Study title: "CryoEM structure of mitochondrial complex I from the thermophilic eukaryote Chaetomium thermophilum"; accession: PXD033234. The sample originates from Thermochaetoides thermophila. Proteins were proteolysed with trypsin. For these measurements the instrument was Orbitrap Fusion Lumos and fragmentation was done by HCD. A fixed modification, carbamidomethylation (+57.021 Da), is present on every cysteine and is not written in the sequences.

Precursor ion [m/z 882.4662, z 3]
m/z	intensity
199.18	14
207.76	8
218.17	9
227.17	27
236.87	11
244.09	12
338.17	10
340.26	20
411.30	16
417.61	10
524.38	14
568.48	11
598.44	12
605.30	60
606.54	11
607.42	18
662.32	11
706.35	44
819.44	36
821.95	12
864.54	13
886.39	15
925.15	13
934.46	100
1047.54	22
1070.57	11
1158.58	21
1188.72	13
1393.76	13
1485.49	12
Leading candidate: LLILATTSQPSVMDQLDITPAFDR
ID confidence: good
Molecular formula: C117H193N29O38S | Calculated mass: 2644.3782 Da | Mass error: -0.5 ppm | Cleavages seen: 8 of 23 | Source protein: Vesicular-fusion protein SEC18 (CTHT_0006660, G0RYH0) | Taxon: Chaetomium thermophilum | Residues the ladder does not order: L4-A5, T6-Q15, P20-R24
Peak assignments:
- 199.18: a2+
- 227.17: b2+
- 244.09: DQ internal
- 340.26: b3+
- 411.30: LILA internal
- 524.38: b5+
- 605.30: y5+
- 607.42: b6-H2O+
- 706.35: y6+
- 819.44: y7+
- 934.46: y8+
- 1047.54: y9+
- 1158.58: y10-NH3+